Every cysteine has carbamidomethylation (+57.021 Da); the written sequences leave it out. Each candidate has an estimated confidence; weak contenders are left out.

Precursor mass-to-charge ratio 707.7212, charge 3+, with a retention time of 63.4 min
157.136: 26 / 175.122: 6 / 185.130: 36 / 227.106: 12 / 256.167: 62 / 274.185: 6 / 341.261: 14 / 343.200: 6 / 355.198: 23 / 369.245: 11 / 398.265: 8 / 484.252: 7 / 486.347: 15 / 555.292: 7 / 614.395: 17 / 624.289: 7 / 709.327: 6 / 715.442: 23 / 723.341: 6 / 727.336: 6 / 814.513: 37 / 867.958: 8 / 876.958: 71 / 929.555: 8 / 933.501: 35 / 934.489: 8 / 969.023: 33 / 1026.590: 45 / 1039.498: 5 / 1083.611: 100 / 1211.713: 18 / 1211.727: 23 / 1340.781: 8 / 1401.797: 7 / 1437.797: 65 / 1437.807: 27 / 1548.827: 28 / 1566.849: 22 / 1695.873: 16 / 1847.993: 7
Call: ALALGEEPEKGPDVTQVLVR (almost certain)
Theoretical neutral mass: 2120.1477 Da | Mass error: -2.8 ppm | Bonds covered: 17 of 19 | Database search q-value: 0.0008 | Measured neutral mass: 2120.142 Da | Residues the ladder does not order: A1-L2, P8-E9
Ion assignments:
157.136: 26 "a2" / 175.122: 6 "y1" / 185.130: 36 "b2" / 227.106: 12 "none" / 256.167: 62 "b3" / 274.185: 6 "y2" / 341.261: 14 "none" / 343.200: 6 "none" / 355.198: 23 "PEK internal" / 369.245: 11 "b4" / 398.265: 8 "none" / 484.252: 7 "none" / 486.347: 15 "y4" / 555.292: 7 "none" / 614.395: 17 "y5" / 624.289: 7 "none" / 709.327: 6 "none" / 715.442: 23 "y6" / 723.341: 6 "none" / 727.336: 6 "none" / 814.513: 37 "y7" / 867.958: 8 "b17 2+" / 876.958: 71 "y16 2+" / 929.555: 8 "y8" / 933.501: 35 "y17 2+" / 934.489: 8 "none" / 969.023: 33 "y18 2+" / 1026.590: 45 "y9" / 1039.498: 5 "none" / 1083.611: 100 "y10" / 1211.713: 18 "y11" / 1211.727: 23 "none" / 1340.781: 8 "none" / 1401.797: 7 "none" / 1437.797: 65 "none" / 1437.807: 27 "y13" / 1548.827: 28 "y14-H2O" / 1566.849: 22 "y14" / 1695.873: 16 "y15" / 1847.993: 7 "b18"

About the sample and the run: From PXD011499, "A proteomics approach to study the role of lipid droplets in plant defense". The sample comes from Arabidopsis thaliana. Recorded for this sample: material: leaf lipid droplets. Digestion: trypsin. MS instrument: TripleTOF 5600.